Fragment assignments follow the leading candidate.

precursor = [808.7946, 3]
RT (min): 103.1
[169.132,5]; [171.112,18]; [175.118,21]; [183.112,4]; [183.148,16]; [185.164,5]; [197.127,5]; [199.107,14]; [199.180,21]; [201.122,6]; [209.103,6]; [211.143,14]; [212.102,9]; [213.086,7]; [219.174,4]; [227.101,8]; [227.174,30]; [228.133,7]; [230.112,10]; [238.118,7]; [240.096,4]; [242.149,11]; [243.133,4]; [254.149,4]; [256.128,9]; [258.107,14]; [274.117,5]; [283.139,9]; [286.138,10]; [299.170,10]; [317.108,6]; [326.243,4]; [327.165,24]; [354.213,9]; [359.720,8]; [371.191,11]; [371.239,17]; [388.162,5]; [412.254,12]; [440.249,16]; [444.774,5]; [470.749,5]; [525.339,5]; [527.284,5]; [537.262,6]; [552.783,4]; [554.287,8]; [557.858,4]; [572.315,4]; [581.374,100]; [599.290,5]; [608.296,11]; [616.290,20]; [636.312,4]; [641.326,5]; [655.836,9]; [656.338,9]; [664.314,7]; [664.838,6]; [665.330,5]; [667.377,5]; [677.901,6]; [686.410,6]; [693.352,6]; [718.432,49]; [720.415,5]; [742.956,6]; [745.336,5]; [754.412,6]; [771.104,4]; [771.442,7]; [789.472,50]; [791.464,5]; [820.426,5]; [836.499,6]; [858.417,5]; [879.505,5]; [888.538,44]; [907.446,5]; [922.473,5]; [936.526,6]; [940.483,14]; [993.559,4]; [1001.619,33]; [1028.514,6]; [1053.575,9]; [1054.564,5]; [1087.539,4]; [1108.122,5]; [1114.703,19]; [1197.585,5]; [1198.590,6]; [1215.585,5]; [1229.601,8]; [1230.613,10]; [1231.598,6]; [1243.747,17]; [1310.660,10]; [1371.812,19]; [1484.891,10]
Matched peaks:
| m/z | ion |
|---|---|
| 175.118 | y1 +R |
| 371.239 | y3 +PV |
| 581.374 | y5 +PL |
| 718.432 | y6 +H |
| 359.720 | y6(2+) |
| 789.472 | y7 +A |
| 888.538 | y8 +V |
| 444.774 | y8(2+) |
| 1001.619 | y9 +L |
| 1114.703 | y10 +L |
| 557.858 | y10(2+) |
| 1243.747 | y11 +E |
| 1371.812 | y12 +Q |
| 686.410 | y12(2+) |
| 1484.891 | y13 +L |
| 742.956 | y13(2+) |
| 879.505 | y15(2+) +SW |
| 936.526 | y16(2+) +N |
| 771.104 | y21(3+) |
| 211.143 | b2 +IP |
| 440.249 | b5 +TGA |
| 667.377 | b7 +LN |
| 754.412 | b8 +S |
| 940.483 | b9 +W |
| 1053.575 | b10 +L |
| 1310.660 | b12 +QE |
| 354.213 | y3-17 |
| 677.901 | y12-17(2+) |
| 922.473 | b9-18 |
| 183.148 | a2 |
| 412.254 | a5 |
| 169.132 | int PV-28 |
| 171.112 | int VA |
| 197.127 | int PV |
| 199.107 | int PT |
| 199.180 | int LL-28 |
| 209.103 | int AH |
| 212.102 | int TGA-18 |
| 227.174 | int LL |
| 228.133 | int LN |
| 230.112 | int TGA |
| 238.118 | int PTG-18 |
| 240.096 | int QE-18 |
| 242.149 | int LQ |
| 243.133 | int EL |
| 256.128 | int PTG |
| 258.107 | int QE |
| 274.117 | int SW |
| 299.170 | int ALN |
| 326.243 | int LLV |
| 327.165 | int PTGA |
| 371.191 | int LQE |
| 388.162 | int NSW |
| 771.442 | y21(3+)+i |
Peptide call: IPTGALNSWLQELLVAHPLPVR
Confidence in the match: 99%
Calculated mass: 2423.3689 Da
Neutral mass: 2423.362 Da

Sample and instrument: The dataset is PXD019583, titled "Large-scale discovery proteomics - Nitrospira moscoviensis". The sample under study is from Nitrospira moscoviensis. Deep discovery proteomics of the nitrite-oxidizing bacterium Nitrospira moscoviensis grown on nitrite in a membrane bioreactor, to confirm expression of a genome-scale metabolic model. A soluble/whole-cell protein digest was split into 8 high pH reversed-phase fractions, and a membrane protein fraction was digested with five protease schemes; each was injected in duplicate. Cleaved with trypsin. The mass spectrometer was Q Exactive.